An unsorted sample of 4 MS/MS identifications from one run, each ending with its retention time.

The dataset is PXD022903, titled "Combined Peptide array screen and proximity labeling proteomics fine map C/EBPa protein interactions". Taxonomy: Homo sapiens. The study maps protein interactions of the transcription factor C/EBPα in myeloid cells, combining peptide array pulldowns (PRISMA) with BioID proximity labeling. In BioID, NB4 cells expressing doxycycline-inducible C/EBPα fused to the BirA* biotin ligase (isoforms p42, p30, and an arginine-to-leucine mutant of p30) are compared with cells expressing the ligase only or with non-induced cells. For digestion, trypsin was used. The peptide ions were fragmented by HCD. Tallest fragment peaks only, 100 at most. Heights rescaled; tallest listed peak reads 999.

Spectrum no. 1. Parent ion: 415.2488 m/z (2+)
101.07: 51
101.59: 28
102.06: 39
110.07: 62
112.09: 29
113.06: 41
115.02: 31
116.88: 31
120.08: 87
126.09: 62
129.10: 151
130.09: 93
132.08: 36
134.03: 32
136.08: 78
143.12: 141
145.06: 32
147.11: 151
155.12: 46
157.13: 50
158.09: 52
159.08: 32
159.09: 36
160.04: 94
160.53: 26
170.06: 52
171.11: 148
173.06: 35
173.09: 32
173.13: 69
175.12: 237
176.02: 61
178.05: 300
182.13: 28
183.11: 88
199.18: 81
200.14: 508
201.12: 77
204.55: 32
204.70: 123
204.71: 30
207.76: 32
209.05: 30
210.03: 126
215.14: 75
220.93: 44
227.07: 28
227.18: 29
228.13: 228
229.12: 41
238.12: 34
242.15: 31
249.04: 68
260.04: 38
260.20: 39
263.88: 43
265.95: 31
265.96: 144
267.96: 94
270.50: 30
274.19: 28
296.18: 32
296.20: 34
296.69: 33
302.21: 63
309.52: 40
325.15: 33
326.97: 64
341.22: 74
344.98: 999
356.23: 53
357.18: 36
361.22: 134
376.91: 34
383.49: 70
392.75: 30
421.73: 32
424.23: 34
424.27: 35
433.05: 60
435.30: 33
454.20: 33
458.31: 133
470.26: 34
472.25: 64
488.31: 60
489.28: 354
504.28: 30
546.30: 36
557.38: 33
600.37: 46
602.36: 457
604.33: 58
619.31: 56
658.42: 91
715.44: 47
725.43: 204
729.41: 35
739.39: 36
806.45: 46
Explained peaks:
- 175.12: y1 +R
- 274.19: y2 +V
- 361.22: y3 +S
- 489.28: y4 +Q
- 602.36: y5 +I
- 715.44: y6 +L
- 228.13: b2 +NL
- 341.22: b3 +I
- 158.09: y1-NH3
- 472.25: y4-NH3
- 200.14: a2
- 101.07: Imm-Q
- 112.09: Imm-R-NH3
Top hit: NLIQSVR
P(correct): 98%
Retention time: 30.1 min

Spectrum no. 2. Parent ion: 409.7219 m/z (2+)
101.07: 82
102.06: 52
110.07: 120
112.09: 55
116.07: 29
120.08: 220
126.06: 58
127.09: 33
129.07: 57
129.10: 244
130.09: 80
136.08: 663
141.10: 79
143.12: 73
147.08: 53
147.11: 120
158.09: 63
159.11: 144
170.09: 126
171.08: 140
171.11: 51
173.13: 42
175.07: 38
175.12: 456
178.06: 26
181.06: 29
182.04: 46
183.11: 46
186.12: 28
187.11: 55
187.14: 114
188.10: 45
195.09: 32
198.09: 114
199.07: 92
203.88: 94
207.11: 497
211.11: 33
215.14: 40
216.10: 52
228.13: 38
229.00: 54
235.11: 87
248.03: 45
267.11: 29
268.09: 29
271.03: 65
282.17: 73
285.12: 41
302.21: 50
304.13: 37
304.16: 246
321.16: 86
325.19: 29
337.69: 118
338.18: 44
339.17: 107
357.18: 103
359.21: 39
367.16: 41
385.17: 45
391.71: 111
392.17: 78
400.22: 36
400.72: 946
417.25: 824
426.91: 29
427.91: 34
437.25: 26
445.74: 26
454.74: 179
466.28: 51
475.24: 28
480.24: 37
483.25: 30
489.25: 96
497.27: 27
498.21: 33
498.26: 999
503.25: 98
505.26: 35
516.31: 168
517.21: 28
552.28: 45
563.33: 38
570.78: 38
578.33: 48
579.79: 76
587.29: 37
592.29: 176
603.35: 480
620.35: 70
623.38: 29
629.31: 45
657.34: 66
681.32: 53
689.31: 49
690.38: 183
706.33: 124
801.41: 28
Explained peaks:
- 175.12: y1 +R
- 304.16: y2 +E
- 417.25: y3 +L
- 516.31: y4 +V
- 603.35: y5 +S
- 690.38: y6 +S
- 216.10: b2 +QS
- 158.09: y1-NH3
- 400.22: y3-NH3
- 198.09: b2-H2O
- 199.07: b2-NH3
- 285.12: b3-H2O
- 385.17: b4-NH3
- 497.27: b5-H2O
- 498.26: b5-NH3
- 101.07: a1
- 188.10: a2
- 400.72: prec-H2O 2+
- 147.08: SS-CO internal
- 159.11: SV-CO internal
- 175.07: SS internal
- 187.11: SV internal
- 102.06: Imm-E
- 112.09: Imm-R-NH3
Top hit: QSSVLER
P(correct): 99%
Retention time: 14.6 min

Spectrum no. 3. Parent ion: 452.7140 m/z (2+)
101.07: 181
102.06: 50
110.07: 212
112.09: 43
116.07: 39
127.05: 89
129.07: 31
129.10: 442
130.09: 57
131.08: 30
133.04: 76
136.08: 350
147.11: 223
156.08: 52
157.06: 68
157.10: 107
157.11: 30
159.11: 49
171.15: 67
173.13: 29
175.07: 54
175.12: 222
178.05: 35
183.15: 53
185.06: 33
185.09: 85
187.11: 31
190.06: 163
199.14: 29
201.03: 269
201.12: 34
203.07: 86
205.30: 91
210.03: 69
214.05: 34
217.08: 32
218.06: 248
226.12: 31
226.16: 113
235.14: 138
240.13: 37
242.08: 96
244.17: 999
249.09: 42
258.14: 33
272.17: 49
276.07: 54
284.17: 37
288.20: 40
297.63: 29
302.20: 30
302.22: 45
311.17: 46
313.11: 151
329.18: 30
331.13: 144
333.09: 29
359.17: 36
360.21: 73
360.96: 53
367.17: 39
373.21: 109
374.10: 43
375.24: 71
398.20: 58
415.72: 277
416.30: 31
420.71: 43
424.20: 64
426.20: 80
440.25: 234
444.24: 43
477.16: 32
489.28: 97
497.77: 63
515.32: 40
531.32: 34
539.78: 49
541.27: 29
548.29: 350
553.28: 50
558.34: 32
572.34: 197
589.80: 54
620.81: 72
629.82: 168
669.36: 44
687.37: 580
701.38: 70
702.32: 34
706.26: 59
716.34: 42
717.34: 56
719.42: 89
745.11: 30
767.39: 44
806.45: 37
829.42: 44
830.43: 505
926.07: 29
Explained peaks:
- 147.11: y1 +K
- 244.17: y2 +P
- 515.32: y5 +GTI
- 572.34: y6 +G
- 687.37: y7 +D
- 424.20: y8 2+ +C(cam)
- 218.06: b2 +GC(cam)
- 333.09: b3 +D
- 129.10: y1-H2O
- 130.09: y1-NH3
- 226.16: y2-H2O
- 669.36: y7-H2O
- 190.06: a2
- 329.18: GGTI internal
- 331.13: DGGT internal
- 133.04: Imm-C(cam)
Top hit: GC(cam)DGGTIPK
P(correct): 99%
Retention time: 14.0 min

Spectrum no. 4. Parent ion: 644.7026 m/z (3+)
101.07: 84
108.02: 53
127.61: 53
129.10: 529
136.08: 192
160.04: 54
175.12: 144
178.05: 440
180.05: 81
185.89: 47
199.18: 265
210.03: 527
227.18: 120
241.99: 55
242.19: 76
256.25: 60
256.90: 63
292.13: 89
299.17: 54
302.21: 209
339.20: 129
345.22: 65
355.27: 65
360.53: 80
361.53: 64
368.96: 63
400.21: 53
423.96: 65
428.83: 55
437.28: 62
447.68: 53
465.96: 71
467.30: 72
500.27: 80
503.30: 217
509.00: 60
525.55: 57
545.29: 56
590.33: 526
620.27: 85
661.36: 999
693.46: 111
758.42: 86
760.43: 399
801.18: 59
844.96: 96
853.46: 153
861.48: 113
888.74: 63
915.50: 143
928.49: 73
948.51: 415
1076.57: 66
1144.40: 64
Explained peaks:
- 175.12: y1 +R
- 345.22: y3 +VA
- 503.30: y5 +GT
- 590.33: y6 +S
- 661.36: y7 +A
- 760.43: y8 +V
- 861.48: y9 +T
- 948.51: y10 +S
- 1076.57: y11 +Q
- 853.46: y16 2+
- 227.18: b2 +II
- 355.27: b3 +K
- 693.46: b6 +PLQ
- 199.18: a2
- 242.19: IK internal
- 292.13: QY internal
- 339.20: PLQ internal
- 467.30: KPLQ internal
- 101.07: Imm-Q
- 136.08: Imm-Y
Top hit: IIKPLQYQSTVASGTVAR
P(correct): 99%
Retention time: 51.0 min